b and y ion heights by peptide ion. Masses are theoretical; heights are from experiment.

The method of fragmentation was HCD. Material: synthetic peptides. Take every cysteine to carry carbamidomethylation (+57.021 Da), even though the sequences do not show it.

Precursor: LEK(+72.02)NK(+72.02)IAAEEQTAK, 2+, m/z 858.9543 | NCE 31
147.113  34 (y1) | 218.150  19 (y2) | 243.134  8 (b2) | 319.198  14 (y3) | 443.250  45 (b3) | 447.256  15 (y4) | 557.293  22 (b4) | 576.299  13 (y5)
705.341  29 (y6) | 737.891  8 (y12^2) | 757.409  24 (b5) | 776.378  73 (y7) | 847.416  100 (y8) | 960.500  55 (y9) | 1160.616  18 (y10) | 1274.659  43 (y11)
1474.775  4 (y12)

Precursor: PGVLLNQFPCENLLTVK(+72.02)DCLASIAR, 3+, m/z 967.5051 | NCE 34
155.081  22 (b2) | 175.119  58 (y1) | 246.156  39 (y2) | 254.150  64 (b3) | 359.240  22 (y3) | 367.234  53 (b4) | 446.272  61 (y4) | 480.318  51 (b5)
517.309  49 (y5) | 594.361  28 (b6) | 630.393  37 (y6) | 722.420  45 (b7) | 869.488  83 (b8) | 966.541  13 (b9) | 1192.603  6 (b20^2) | 1363.698  100 (b24^2)

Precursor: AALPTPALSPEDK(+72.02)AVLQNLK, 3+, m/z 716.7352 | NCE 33
143.081  24 (b2) | 147.113  100 (y1) | 256.166  35 (b3) | 260.197  24 (y2) | 374.240  43 (y3) | 454.266  24 (b5) | 502.298  50 (y4) | 615.382  70 (y5)
663.867  33 (y11^2) | 714.451  49 (y6) | 785.488  49 (y7) | 1100.631  24 (y9)

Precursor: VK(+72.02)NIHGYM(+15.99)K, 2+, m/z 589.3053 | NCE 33
147.113  40 (y1) | 294.148  26 (y2) | 300.192  92 (b2) | 414.235  64 (b3) | 514.233  50 (y4) | 527.319  20 (b4) | 539.771  76 (y8^2) | 651.292  57 (y5)
764.376  21 (y6) | 878.419  100 (y7) | 884.462  23 (b7) | 1031.498  14 (b8) | 1078.535  19 (y8)

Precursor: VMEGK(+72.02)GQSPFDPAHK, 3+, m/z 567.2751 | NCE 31
147.113  53 (y1) | 226.634  9 (y4^2) | 231.116  32 (b2) | 284.172  24 (y2) | 309.152  1 (b5^2) | 337.663  1 (b6^2) | 357.682  2 (y6^2) | 360.159  17 (b3)
401.692  1 (b7^2) | 406.208  35 (y7^2) | 449.725  5 (y8^2) | 452.262  100 (y4) | 542.265  16 (y10^2) | 617.296  12 (b5) | 670.833  13 (y12^2) | 674.318  5 (b6)
714.357  9 (y6) | 735.355  19 (y13^2) | 800.875  9 (y14^2) | 802.376  6 (b7) | 811.410  54 (y7) | 889.408  3 (b8) | 898.442  28 (y8) | 986.461  1 (b9)
1026.500  2 (y9) | 1083.522  9 (y10) | 1283.638  2 (y11) | 1340.659  1 (y12)

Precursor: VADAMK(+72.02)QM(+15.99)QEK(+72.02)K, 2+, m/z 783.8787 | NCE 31
147.113  43 (y1) | 171.113  62 (b2) | 286.140  100 (b3) | 347.229  47 (y2) | 357.177  33 (b4) | 440.216  11 (y6^2) | 476.271  61 (y3) | 488.217  13 (b5)
540.274  22 (y7^2) | 604.330  2 (y4) | 605.794  19 (y8^2) | 641.312  4 (y9^2) | 688.333  3 (b6) | 734.345  20 (y11^2) | 751.365  29 (y5) | 816.392  6 (b7)
879.424  91 (y6) | 963.427  20 (b8) | 1079.540  16 (y7) | 1210.581  30 (y8) | 1396.645  14 (y10) | 1467.682  15 (y11)

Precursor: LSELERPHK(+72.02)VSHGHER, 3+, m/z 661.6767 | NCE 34
175.119  29 (y1) | 498.242  26 (y4) | 581.814  22 (b9^2) | 635.301  29 (y5) | 722.333  26 (y6) | 728.394  22 (b6) | 770.890  20 (y12^2) | 827.432  31 (y13^2)
891.953  64 (y14^2) | 935.469  100 (y15^2)

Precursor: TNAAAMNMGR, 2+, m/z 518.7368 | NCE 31
175.119  86 (y1) | 216.098  97 (b2) | 232.140  8 (y2) | 287.135  54 (b3) | 304.636  1 (y5^2) | 340.154  5 (y6^2) | 358.172  16 (b4) | 363.181  5 (y3)
411.191  1 (y8^2) | 429.209  3 (b5) | 468.213  1 (y9^2) | 477.224  39 (y4) | 608.264  39 (y5) | 674.293  4 (b7) | 679.301  100 (y6) | 750.339  65 (y7)
821.376  69 (y8) | 935.419  3 (y9)

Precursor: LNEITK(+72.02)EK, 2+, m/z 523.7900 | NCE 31
147.113  19 (y1) | 228.134  62 (b2) | 276.155  14 (y2) | 289.163  2 (y4^2) | 345.705  3 (y5^2) | 357.177  30 (b3) | 410.227  3 (y6^2) | 470.261  2 (b4)
476.271  22 (y3) | 571.309  4 (b5) | 577.319  100 (y4) | 690.403  50 (y5) | 771.425  2 (b6) | 819.446  59 (y6) | 933.489  51 (y7)

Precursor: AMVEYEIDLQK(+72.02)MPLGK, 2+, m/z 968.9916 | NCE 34
147.113  18 (y1) | 203.085  46 (b2) | 204.134  33 (y2) | 302.153  21 (b3) | 317.218  8 (y3) | 414.271  100 (y4) | 431.196  14 (b4) | 545.312  25 (y5)
723.302  6 (b6) | 745.428  7 (y6) | 873.486  11 (y7) | 986.570  6 (y8) | 1101.597  15 (y9) | 1214.681  15 (y10) | 1343.724  19 (y11) | 1506.787  5 (y12)
1635.830  7 (y13) | 1734.898  7 (y14)

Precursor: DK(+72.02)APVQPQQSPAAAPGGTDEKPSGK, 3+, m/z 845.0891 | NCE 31
147.113  14 (y1) | 204.134  2 (y2) | 291.166  7 (y3) | 316.150  100 (b2) | 387.187  95 (b3) | 388.219  25 (y4) | 484.240  4 (b4) | 488.241  8 (y10^2)
516.314  7 (y5) | 536.767  29 (y11^2) | 583.309  23 (b5) | 607.804  1 (y13^2) | 643.323  3 (y14^2) | 691.849  18 (y15^2) | 711.367  18 (b6) | 861.431  8 (y8)
911.950  33 (y19^2) | 918.453  2 (y9) | 975.474  20 (y10) | 975.979  3 (y20^2) | 1009.477  3 (b20^2) | 1025.514  5 (y21^2) | 1072.527  84 (y11) | 1073.524  45 (b21^2)
1074.040  72 (y22^2) | 1109.559  7 (y23^2) | 1143.564  14 (y12) | 1209.617  2 (y24^2) | 1214.601  8 (y13) | 1285.638  3 (y14) | 1382.691  26 (y15) | 1461.733  2 (b14)
1469.723  17 (y16) | 1822.893  4 (y19)